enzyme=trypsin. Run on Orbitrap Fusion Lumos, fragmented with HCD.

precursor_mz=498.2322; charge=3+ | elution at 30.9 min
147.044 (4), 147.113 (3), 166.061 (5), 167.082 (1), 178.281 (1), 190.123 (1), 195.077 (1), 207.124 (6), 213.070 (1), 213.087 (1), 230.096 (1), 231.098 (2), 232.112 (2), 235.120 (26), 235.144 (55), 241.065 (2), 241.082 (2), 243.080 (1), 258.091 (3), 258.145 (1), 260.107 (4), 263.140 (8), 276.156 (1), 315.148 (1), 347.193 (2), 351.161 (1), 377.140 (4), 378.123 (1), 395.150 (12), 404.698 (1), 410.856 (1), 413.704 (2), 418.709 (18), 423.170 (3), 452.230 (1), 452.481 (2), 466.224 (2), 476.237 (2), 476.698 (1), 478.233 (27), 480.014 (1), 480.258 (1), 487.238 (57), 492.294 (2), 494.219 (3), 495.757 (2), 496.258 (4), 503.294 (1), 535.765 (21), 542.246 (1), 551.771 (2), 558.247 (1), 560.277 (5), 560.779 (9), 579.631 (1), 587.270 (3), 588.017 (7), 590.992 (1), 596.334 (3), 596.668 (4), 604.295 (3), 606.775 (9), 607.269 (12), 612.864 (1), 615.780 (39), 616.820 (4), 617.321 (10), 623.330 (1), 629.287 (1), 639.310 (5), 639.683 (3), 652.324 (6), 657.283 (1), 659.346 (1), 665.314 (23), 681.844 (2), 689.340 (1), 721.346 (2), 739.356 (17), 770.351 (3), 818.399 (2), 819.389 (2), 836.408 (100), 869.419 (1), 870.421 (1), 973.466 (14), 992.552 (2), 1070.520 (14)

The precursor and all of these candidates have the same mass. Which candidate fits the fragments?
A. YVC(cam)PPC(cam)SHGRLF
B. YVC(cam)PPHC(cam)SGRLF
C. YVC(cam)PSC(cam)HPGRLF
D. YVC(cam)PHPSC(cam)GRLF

D, sequence YVC(cam)PHPSC(cam)GRLF.

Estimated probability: 99%
Peak labels: y7 (836.41), y8++ (487.24), a2 (235.14), y10++ (615.78), y8-H2O++ (478.23), internal-PH (235.12), y11++ (665.31), y9++ (535.77), y7++ (418.71), y6 (739.36), y9 (1070.52), y8 (973.47), y10-NH3++ (607.27), internal-C(cam)PH (395.15), y10-H2O++ (606.78), b2 (263.14), internal-PH-CO (207.12), y5 (652.32), internal-VC(cam) (260.11), internal-C(cam)P (258.09), internal-VC(cam)PH (494.22), b3 (423.17), y4 (492.29), y6-H2O (721.35), y7-H2O (818.40), y7-NH3 (819.39), internal-VC(cam)-CO (232.11), y10+++ (410.86), b5 (657.28), internal-PSC(cam)GR (558.25), internal-C(cam)P-CO (230.10), a5 (629.29)